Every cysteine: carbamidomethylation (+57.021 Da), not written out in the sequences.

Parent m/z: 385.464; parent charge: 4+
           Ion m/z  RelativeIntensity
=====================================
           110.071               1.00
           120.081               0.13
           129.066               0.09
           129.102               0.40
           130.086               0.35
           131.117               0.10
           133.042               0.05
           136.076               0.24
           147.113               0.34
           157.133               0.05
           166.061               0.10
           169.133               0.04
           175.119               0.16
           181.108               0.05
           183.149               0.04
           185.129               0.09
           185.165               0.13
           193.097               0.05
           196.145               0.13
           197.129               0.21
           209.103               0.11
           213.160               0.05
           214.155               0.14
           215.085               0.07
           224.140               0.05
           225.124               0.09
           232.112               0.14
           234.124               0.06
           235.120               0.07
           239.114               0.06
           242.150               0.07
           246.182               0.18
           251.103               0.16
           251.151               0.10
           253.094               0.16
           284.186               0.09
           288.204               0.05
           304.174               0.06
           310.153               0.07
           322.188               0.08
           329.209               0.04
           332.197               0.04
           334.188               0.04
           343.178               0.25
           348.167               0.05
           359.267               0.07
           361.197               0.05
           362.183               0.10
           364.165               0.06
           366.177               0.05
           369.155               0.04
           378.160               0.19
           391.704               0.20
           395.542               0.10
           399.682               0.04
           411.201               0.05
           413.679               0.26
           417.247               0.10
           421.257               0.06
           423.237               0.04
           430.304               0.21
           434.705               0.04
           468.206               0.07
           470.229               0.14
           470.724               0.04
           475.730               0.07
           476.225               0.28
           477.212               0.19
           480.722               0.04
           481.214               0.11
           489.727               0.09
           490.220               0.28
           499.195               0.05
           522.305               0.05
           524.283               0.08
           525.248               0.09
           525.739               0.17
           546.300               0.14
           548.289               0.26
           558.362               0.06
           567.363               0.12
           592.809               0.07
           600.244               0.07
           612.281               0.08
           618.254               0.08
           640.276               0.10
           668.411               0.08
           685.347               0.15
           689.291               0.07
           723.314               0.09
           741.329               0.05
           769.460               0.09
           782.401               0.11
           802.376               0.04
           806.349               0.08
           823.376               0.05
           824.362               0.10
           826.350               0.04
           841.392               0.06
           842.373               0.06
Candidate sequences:
  LQIHDYTTHALVK (confident, 99%)
PTMs: none
Elemental formula: C70H111N19O20
Bond coverage: 10 of 12
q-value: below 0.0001
Organism: Toxoplasma gondii
Precursor neutral mass: 1537.827 Da
Order not fixed by the main ion series: L1-Q2, D5-Y6
Fragment annotation:
| m/z | ion |
|---|---|
| 110.071 | immonium H |
| 129.102 | y1-18 |
| 130.086 | y1-17 |
| 136.076 | immonium Y |
| 147.113 | y1 |
| 214.155 | a2 |
| 224.140 | b2-18 |
| 225.124 | b2-17 |
| 242.150 | b2 |
| 246.182 | y2 |
| 284.186 | y5^2 |
| 310.153 | internal THA |
| 322.188 | internal HAL |
| 359.267 | y3 |
| 366.177 | internal IHD |
| 395.542 | y10^3 |
| 411.201 | internal TTHA |
| 421.257 | internal HALV |
| 423.237 | internal THAL |
| 430.304 | y4 |
| 524.283 | y9^2 |
| 567.363 | y5 |
| 592.809 | y10^2 |
| 668.411 | y6 |
| 769.460 | y7 |

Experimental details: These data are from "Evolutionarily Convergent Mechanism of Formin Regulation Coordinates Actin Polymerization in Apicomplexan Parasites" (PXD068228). The origin of the sample is Toxoplasma gondii ME49. Sample conditions: strain: ME49; extract: in-gel tryptic digest. The protein sample was treated with trypsin for digestion. Which instrument? Orbitrap Eclipse.